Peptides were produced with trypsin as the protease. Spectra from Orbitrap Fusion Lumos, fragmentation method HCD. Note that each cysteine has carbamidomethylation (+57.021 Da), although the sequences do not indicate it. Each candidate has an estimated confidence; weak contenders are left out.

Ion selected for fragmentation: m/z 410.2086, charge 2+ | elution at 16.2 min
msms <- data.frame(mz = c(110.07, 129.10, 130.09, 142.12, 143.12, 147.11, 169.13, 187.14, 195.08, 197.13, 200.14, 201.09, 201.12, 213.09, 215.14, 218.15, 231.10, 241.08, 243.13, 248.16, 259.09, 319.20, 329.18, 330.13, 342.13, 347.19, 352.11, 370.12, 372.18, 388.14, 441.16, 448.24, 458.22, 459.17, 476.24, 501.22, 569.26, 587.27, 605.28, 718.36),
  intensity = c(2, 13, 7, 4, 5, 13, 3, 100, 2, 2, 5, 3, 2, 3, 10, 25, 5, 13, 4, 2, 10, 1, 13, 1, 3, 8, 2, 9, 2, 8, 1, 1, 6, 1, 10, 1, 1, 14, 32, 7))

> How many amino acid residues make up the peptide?
The peptide is 7 residues long.

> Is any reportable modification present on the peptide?
No, there is none to report.

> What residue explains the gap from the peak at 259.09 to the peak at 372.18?
Observed 113.09, residue mass 113.08, matched to leucine or isoleucine (L/I).

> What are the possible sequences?
EEIEATK
Match confidence: fairly high
Close rivals: none found

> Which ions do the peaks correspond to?
147.11 y1; 248.16 y2; 319.20 y3; 448.24 y4; 259.09 b2; 372.18 b3; 501.22 b4; 129.10 y1-H2O; 130.09 y1-NH3; 241.08 b2-H2O; 231.10 a2
Further peaks fit a co-eluting peptide: TLEEEAK, 2+, precursor 410.21. Ions: 215.14 b2; 218.15 y2; 347.19 y3; 476.24 y4; 605.28 y5; 718.36 y6